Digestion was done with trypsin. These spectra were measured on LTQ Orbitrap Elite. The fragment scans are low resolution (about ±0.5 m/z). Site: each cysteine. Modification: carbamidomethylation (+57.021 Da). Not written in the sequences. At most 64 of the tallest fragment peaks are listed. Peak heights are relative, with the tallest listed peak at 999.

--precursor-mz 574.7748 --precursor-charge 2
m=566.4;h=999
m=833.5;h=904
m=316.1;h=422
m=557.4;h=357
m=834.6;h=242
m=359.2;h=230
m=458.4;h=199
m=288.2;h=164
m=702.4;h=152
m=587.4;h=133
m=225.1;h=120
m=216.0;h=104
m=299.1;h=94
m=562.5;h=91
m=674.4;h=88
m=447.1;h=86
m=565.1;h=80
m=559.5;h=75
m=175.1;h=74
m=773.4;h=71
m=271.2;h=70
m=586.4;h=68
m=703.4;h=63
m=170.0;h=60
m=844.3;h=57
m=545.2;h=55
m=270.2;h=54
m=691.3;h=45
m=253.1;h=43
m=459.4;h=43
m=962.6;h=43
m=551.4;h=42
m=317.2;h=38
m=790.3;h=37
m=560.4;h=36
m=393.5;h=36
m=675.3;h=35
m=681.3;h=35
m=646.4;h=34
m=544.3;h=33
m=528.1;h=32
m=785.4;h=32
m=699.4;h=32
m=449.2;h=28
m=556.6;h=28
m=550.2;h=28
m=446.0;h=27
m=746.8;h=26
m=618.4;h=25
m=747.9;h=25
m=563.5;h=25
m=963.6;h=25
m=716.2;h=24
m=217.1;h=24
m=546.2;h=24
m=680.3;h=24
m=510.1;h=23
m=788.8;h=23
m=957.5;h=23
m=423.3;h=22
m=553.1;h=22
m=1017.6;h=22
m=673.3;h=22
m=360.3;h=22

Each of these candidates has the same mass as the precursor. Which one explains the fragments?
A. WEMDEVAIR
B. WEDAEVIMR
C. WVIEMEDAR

Pick A, WEMDEVAIR.

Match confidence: 99%
Fragment annotation: 175.1 is y1+, 270.2 is y2-H2O+, 271.2 is y2-NH3+, 288.2 is y2+, 299.1 is b2-NH3+, 316.1 is b2+, 359.2 is y3+, 360.3 is y3+ M+1, 447.1 is b3+, 458.4 is y4+, 459.4 is y4+ M+1, 587.4 is y5+, 673.3 is b5-H2O+, 691.3 is b5+, 702.4 is y6+, 703.4 is y6+ M+1, 790.3 is b6+, 833.5 is y7+, 834.6 is y7+ M+1